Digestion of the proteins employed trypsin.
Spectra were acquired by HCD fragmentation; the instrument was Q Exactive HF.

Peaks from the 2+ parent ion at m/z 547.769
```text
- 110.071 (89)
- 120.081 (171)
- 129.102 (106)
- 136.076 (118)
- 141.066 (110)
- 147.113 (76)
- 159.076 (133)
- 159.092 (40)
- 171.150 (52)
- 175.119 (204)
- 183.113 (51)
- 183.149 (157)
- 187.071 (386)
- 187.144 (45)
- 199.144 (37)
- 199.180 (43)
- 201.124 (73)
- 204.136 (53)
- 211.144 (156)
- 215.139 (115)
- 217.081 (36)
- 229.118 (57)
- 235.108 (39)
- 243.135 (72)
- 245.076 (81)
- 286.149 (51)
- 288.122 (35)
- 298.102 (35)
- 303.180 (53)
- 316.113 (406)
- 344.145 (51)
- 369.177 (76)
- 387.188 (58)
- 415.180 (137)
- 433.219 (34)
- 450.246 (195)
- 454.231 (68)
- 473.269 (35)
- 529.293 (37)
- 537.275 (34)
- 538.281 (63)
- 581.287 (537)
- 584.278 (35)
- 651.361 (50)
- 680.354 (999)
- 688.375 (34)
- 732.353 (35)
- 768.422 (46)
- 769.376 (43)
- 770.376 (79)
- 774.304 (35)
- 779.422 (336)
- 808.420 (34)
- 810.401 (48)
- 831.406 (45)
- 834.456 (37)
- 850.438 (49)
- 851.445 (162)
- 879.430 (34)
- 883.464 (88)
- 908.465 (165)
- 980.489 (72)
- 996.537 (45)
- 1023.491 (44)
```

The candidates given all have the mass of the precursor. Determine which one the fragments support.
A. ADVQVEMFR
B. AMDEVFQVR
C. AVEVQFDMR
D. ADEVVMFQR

D, sequence ADEVVMFQR. Matches among the b and y ions: 4 for A, 2 for B, 2 for C and 11 for D.

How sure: 0.99
Fragment annotation: 680.35 is y5+, 581.29 is y4+, 316.11 is b3+, 187.07 is b2+, 779.42 is y6+, 175.12 is y1+, 450.25 is y3+, 120.08 is imm F, 908.47 is y7+, 415.18 is b4+, 159.08 is a2+, 245.08 is internal-DE, 201.12 is internal-EV-CO, 387.19 is a4+, 229.12 is internal-EV, 303.18 is y2+, 171.15 is internal-VV-CO, 286.15 is y2-NH3+, 344.15 is internal-DEV, 1023.49 is y8+, 199.14 is internal-VV, 217.08 is internal-DE-CO, 298.10 is b3-H2O+, 288.12 is a3+, 433.22 is y3-NH3+